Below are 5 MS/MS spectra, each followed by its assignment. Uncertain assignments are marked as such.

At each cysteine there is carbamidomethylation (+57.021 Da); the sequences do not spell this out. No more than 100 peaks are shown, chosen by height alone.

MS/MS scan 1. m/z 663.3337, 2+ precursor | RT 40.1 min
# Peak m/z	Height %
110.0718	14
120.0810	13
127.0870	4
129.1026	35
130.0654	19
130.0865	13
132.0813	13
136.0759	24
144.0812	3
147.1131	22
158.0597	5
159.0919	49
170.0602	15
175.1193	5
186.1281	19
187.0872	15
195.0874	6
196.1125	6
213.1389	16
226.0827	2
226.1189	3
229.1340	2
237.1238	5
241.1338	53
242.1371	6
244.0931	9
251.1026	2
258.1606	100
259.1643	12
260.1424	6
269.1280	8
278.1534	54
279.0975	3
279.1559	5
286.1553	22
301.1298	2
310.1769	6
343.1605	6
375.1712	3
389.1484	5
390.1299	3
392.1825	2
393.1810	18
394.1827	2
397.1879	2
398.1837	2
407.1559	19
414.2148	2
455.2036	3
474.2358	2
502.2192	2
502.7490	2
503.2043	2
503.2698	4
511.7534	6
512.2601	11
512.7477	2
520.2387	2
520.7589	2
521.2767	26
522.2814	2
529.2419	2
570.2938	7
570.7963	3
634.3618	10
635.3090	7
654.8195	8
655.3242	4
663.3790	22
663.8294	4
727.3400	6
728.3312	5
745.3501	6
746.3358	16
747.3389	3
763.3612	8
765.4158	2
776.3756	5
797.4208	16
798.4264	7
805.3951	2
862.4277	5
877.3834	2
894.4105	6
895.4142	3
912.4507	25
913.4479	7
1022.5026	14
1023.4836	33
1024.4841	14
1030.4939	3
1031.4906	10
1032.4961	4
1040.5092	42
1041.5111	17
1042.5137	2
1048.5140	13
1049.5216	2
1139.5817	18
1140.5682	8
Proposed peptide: WVQDYIKDMK - 0.99
Labelled peaks:
129.1026,y1-H2O
130.0865,y1-NH3
136.0759,immonium Y
147.1131,y1
159.0919,immonium W
244.0931,internal QD
251.1026,internal DY-CO
258.1606,a2
259.1643,a2 iso1
260.1424,y2-H2O
278.1534,y2
279.0975,internal DY
279.1559,y2 iso1
286.1553,b2
343.1605,internal VQD
375.1712,y3-H2O
392.1825,internal DYI
393.1810,y3
394.1827,y3 iso1
397.1879,b3-NH3
407.1559,internal QDY
414.2148,b3
503.2698,y4-H2O
511.7534,y8-H2O++
520.2387,internal QDYI
520.7589,y8++
521.2767,y4
522.2814,y4 iso1
529.2419,b4
570.2938,y9++
570.7963,y9++ iso1
634.3618,y5
654.8195,prec-NH3++
655.3242,prec-NH3++ iso1
797.4208,y6
798.4264,y6 iso1
805.3951,b6
912.4507,y7
913.4479,y7 iso1
1022.5026,y8-H2O
1023.4836,y8-NH3
1024.4841,y8-NH3 iso1
1030.4939,b8-H2O
1031.4906,b8-NH3
1032.4961,b8-NH3 iso1
1040.5092,y8
1041.5111,y8 iso1
1042.5137,y8 iso2
1048.5140,b8
1049.5216,b8 iso1
1139.5817,y9

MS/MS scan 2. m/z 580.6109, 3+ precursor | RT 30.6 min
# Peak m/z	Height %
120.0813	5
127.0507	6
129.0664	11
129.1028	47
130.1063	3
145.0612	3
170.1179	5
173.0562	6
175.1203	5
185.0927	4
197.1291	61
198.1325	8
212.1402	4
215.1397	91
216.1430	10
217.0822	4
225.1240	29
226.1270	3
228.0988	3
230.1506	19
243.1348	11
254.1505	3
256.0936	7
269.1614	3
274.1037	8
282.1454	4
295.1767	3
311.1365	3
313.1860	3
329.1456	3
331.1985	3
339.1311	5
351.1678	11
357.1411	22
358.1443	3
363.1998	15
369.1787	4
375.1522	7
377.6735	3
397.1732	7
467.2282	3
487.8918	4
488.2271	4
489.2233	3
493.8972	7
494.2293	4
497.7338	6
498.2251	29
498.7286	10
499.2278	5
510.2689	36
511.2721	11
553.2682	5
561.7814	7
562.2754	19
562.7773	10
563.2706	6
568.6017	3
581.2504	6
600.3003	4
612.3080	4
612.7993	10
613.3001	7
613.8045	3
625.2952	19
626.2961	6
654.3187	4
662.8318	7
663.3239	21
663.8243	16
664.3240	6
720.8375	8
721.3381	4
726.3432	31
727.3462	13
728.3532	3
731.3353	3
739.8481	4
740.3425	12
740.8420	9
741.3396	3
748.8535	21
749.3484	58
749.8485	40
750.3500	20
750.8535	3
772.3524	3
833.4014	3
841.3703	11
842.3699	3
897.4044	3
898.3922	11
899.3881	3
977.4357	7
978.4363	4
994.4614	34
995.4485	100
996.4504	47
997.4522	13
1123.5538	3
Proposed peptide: EIGDTTKPGN(deam)TDFSTR - 0.99
Labelled peaks:
120.0813,immonium F
145.0612,internal GD-CO
173.0562,internal GD
175.1203,y1
212.1402,internal TK-H2O
215.1397,a2
216.1430,a2 iso1
217.0822,internal DT
225.1240,b2-H2O
226.1270,b2-H2O iso1
230.1506,internal TK
243.1348,b2
256.0936,internal GDT-H2O
274.1037,internal GDT
282.1454,b3-H2O
313.1860,internal TTK-H2O
331.1985,internal TTK
363.1998,y3
375.1522,internal GDTT
397.1732,b4-H2O
489.2233,y9-H2O++
498.2251,y9++
498.7286,y9++ iso1
499.2278,y9++ iso2
510.2689,y4
511.2721,y4 iso1
553.2682,y10-H2O++
562.2754,y10++
562.7773,y10++ iso1
612.7993,y11++
613.3001,y11++ iso1
613.8045,y11++ iso2
625.2952,y5
626.2961,y5 iso1
654.3187,y12-H2O++
663.3239,y12++
663.8243,y12++ iso1
664.3240,y12++ iso2
720.8375,y13++
721.3381,y13++ iso1
726.3432,y6
727.3462,y6 iso1
728.3532,y6 iso2
740.3425,y14-H2O++
740.8420,y14-H2O++ iso1
741.3396,y14-H2O++ iso2
749.3484,y14++
749.8485,y14++ iso1
750.3500,y14++ iso2
750.8535,y14++ iso3
841.3703,y7
842.3699,y7 iso1
898.3922,y8
899.3881,y8 iso1
977.4357,y9-H2O
978.4363,y9-H2O iso1
995.4485,y9
996.4504,y9 iso1
997.4522,y9 iso2
1123.5538,y10

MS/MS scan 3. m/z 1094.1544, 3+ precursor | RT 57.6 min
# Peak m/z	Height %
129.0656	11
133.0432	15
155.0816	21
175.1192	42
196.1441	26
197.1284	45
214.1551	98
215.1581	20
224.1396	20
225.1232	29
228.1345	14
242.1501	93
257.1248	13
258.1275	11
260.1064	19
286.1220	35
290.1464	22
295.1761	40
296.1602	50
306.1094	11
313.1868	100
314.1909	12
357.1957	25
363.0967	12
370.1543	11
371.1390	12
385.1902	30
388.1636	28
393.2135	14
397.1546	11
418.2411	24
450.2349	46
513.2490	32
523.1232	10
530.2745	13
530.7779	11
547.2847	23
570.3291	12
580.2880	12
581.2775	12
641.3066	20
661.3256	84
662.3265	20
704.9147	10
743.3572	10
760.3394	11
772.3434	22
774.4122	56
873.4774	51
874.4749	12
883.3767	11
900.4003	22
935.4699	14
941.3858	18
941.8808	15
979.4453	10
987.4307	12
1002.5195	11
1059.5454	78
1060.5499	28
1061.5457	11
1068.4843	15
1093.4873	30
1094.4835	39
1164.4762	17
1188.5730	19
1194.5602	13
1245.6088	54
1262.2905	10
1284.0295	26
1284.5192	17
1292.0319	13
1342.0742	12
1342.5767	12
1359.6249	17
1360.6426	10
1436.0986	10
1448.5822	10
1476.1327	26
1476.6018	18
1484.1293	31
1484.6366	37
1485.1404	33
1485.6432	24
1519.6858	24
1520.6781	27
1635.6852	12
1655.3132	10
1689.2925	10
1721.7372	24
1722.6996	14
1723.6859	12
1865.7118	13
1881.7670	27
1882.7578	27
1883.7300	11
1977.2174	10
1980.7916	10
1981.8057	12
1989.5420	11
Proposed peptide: QLAPGMVQQMQSVCSDCNGEGEVINEKDR picked at isotope +1 - 0.55; or QLAPGMVQQMQ(deam)SVCSDCNGEGEVINEKDR - 0.25; or none of these - 0.20
Deamidation and a 13C precursor both add about 1 Da.
Labelled peaks (top candidate):
133.0432,immonium C(cam)
155.0816,internal PG
175.1192,y1
214.1551,a2
215.1581,a2 iso1
224.1396,b2-H2O
225.1232,b2-NH3
228.1345,internal VQ
242.1501,b2
257.1248,internal QQ
260.1064,internal QM
286.1220,internal PGM
290.1464,y2
295.1761,b3-H2O
296.1602,b3-NH3
313.1868,b3
314.1909,b3 iso1
363.0967,internal CSD
385.1902,internal PGMV
388.1636,internal QQM
393.2135,b4-NH3
418.2411,y3
450.2349,b5-NH3
513.2490,internal PGMVQ
523.1232,internal CSDC
530.2745,y9++
530.7779,y9++ iso1
547.2847,y4
580.2880,b6-H2O
581.2775,b6-NH3
641.3066,internal PGMVQQ
661.3256,y5
662.3265,y5 iso1
760.3394,y13++
774.4122,y6
873.4774,y7
874.4749,y7 iso1
935.4699,b9-H2O
941.3858,y16++
941.8808,y16++ iso1
1002.5195,y8
1059.5454,y9
1060.5499,y9 iso1
1061.5457,y9 iso2
1188.5730,y10
1194.5602,b11-H2O
1245.6088,y11
1292.0319,y22++
1484.1293,y26++
1484.6366,y26++ iso1
1485.1404,y26++ iso2
1485.6432,y26++ iso3
1519.6858,y13
1520.6781,y13 iso1
1721.7372,y15
1881.7670,y16
1882.7578,y16 iso1

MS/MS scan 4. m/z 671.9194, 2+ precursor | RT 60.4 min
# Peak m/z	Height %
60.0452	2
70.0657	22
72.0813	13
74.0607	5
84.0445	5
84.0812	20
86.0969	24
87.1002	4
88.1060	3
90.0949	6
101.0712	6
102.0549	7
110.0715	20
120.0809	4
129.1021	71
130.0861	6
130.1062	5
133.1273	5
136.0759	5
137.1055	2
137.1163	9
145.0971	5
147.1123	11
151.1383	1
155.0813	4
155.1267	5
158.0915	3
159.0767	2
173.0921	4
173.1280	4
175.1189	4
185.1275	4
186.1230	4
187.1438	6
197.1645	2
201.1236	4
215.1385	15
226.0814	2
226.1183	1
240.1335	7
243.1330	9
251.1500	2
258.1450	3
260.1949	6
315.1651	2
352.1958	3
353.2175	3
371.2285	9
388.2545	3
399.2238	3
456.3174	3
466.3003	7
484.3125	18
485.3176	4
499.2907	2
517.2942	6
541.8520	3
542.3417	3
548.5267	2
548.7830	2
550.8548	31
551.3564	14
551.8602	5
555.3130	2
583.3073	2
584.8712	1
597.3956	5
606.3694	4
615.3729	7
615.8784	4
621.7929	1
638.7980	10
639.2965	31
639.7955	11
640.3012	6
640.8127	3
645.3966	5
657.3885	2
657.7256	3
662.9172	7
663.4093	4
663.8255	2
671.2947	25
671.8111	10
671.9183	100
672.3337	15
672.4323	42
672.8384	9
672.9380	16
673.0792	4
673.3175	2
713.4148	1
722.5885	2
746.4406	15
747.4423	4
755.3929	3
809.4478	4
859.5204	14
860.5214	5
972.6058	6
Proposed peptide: LEKLLTKEQLK - 0.99
Labelled peaks:
74.0607,immonium T
84.0445,immonium E-H2O
84.0812,immonium K-NH3
86.0969,immonium L/I
87.1002,immonium L/I iso1
101.0712,immonium Q
102.0549,immonium E
129.1021,y1-H2O
130.0861,y1-NH3
130.1062,y1-H2O iso1
147.1123,y1
215.1385,a2
243.1330,b2
260.1949,y2
353.2175,b3-H2O
371.2285,b3
388.2545,y3
456.3174,a4
466.3003,b4-H2O
484.3125,b4
485.3176,b4 iso1
499.2907,y4-H2O
517.2942,y4
541.8520,y9-H2O++
542.3417,y9-NH3++
550.8548,y9++
551.3564,y9++ iso1
551.8602,y9++ iso2
597.3956,b5
606.3694,y10-H2O++
615.3729,y10++
615.8784,y10++ iso1
645.3966,y5
662.9172,prec-H2O++
663.4093,prec-NH3++
671.9183,prec++
746.4406,y6
747.4423,y6 iso1
859.5204,y7
860.5214,y7 iso1
972.6058,y8

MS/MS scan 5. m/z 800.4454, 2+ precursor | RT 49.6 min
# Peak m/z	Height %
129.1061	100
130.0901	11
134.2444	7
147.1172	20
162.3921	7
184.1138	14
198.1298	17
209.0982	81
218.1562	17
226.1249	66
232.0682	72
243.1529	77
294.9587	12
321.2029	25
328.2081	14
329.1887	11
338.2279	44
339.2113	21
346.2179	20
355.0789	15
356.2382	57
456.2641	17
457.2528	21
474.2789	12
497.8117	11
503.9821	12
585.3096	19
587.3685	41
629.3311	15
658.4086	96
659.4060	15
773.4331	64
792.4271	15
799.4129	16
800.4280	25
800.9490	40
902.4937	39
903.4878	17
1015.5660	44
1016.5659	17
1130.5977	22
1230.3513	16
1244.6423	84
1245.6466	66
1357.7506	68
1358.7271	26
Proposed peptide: (carb)-NKLEGLEDALQKAK - 0.55; or NLSRNLSLQNEIAK - 0.15; or none of these - 0.30
Different peptides fit this precursor.
Labelled peaks (top candidate):
585.3096,b5
902.4937,y8
1015.5660,y9
1016.5659,y9 iso1

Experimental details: Sample: Homo sapiens. Proteins were subjected to digestion with trypsin. Which fragmentation method? HCD.